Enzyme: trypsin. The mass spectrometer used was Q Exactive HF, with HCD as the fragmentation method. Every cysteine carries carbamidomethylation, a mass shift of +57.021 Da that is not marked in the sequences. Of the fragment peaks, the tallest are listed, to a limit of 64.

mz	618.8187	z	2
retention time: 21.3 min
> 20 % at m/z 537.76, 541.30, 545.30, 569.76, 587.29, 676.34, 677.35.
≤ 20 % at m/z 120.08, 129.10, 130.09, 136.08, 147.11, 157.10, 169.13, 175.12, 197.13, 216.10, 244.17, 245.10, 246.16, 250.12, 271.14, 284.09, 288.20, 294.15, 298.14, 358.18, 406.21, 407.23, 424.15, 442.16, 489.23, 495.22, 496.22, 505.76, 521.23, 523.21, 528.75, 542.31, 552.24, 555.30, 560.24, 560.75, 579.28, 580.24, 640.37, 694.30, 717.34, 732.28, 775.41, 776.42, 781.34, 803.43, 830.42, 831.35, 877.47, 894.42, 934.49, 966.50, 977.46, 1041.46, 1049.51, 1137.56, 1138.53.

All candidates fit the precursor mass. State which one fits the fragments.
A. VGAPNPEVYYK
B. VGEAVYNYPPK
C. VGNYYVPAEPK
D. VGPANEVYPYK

C (VGNYYVPAEPK).

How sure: 0.99
Identified fragments: 147.11 = y1; 244.17 = y2; 541.30 = y5; 640.37 = y6; 803.43 = y7; 966.50 = y8; 1137.56 = y10; 157.10 = b2; 271.14 = b3; 130.09 = y1-17; 580.24 = b5-17; 129.10 = a2; 136.08 = imm(Y)
Likely interfering peptide: VPM[+15.9949]LSDGDLM[+15.9949]K (2+, m/z 619.29): 197.13 = b2; 294.15 = y2; 407.23 = y3; 579.28 = y5; 694.30 = y6; 781.34 = y7; 894.42 = y8; 1041.46 = y9